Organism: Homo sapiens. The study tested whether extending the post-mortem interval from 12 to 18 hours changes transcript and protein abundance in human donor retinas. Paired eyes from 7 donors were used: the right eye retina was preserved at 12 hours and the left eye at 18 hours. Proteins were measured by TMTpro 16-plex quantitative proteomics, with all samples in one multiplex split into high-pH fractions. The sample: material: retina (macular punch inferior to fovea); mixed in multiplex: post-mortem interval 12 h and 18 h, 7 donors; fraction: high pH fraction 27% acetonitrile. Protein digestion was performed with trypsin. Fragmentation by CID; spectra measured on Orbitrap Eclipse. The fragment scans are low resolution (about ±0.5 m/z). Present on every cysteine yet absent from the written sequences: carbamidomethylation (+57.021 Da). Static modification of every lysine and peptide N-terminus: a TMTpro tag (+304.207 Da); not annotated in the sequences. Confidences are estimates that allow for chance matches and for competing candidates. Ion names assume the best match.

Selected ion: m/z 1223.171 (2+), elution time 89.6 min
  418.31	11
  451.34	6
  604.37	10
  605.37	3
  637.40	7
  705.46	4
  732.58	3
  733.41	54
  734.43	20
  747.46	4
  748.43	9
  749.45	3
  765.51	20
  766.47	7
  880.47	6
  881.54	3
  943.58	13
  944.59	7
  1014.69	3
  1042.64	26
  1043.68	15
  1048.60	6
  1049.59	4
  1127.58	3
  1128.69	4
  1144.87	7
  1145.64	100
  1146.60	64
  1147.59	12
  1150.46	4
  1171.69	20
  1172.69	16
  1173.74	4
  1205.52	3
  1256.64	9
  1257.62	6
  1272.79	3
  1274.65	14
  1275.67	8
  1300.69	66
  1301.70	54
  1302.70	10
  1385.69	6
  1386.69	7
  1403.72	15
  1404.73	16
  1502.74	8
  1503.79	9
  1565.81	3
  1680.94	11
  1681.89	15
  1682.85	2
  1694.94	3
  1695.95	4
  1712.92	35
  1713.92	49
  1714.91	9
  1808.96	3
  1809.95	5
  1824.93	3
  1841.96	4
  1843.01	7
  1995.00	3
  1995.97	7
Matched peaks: 451.34: y1 | 637.40: y2 | 765.51: y3 | 880.47: y4 | 1048.60: y6 | 1145.64: y7 | 1274.65: y8 | 1403.72: y9 | 1502.74: y10 | 1712.92: y12 | 1841.96: y13 | 418.31: b1 | 604.37: b2 | 733.41: b3 | 943.58: b5 | 1042.64: b6 | 1171.69: b7 | 1300.69: b8 | 1565.81: b11 | 1680.94: b12 | 1808.96: b13 | 1995.00: b14 | 747.46: y3-H2O | 748.43: y3-NH3 | 1127.58: y7-H2O | 1128.69: y7-NH3 | 1256.64: y8-H2O | 1385.69: y9-H2O | 1386.69: y9-NH3 | 1694.94: y12-H2O | 1695.95: y12-NH3 | 1824.93: y13-NH3 | 705.46: a3 | 1272.79: a8 | 605.37: b2 isotope | 734.43: b3 isotope | 749.45: y3-NH3 isotope | 766.47: y3 isotope | 881.54: y4 isotope | 944.59: b5 isotope | 1043.68: b6 isotope | 1049.59: y6 isotope | 1146.60: y7 isotope | 1172.69: b7 isotope | 1275.67: y8 isotope | 1301.70: b8 isotope | 1404.73: y9 isotope | 1503.79: y10 isotope | 1681.89: b12 isotope
Assignment: LWEPLVEEPPADQWK
Confidence: secure
Modified residues: only the fixed ones; Share of listed intensity explained: 85%; Cleavages seen: 12 of 14; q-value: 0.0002; Neutral mass: 2444.327 Da; Residues the ladder does not order: P4-L5, P10-A11